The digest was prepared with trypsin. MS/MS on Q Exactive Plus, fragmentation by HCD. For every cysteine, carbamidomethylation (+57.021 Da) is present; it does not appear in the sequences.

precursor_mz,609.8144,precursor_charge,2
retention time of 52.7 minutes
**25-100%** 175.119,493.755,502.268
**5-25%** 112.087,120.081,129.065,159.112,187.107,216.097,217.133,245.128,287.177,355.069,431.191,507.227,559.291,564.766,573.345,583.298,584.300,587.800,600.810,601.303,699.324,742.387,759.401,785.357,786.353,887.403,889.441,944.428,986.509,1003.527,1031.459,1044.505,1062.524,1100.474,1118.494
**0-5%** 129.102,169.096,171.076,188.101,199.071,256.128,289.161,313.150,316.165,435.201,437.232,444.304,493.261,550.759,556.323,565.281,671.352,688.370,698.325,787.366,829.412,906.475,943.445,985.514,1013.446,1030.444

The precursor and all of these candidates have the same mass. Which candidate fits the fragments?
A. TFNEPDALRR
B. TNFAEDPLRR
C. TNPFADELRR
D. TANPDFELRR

Final answer: C, TNPFADELRR. b and y ions matched to peaks: 4 for A, 7 for B, 12 for C and 5 for D.

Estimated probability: 0.99
Annotated peaks: 112.087 immonium R-NH3, 120.081 immonium F, 175.119 y1, 188.101 a2, 199.071 b2-NH3, 216.097 b2, 217.133 internal-PF-CO, 245.128 internal-PF, 313.150 b3, 316.165 internal-PFA, 431.191 internal-PFAD, 444.304 y3, 493.261 y8-H2O²⁺, 493.755 y8-NH3²⁺, 502.268 y8²⁺, 556.323 y4-NH3, 559.291 y9²⁺, 573.345 y4, 600.810 parent-H2O²⁺, 601.303 parent-NH3²⁺, 671.352 y5-NH3, 688.370 y5, 742.387 y6-NH3, 759.401 y6, 889.441 y7-NH3, 906.475 y7, 985.514 y8-H2O, 986.509 y8-NH3, 1003.527 y8, 1044.505 b9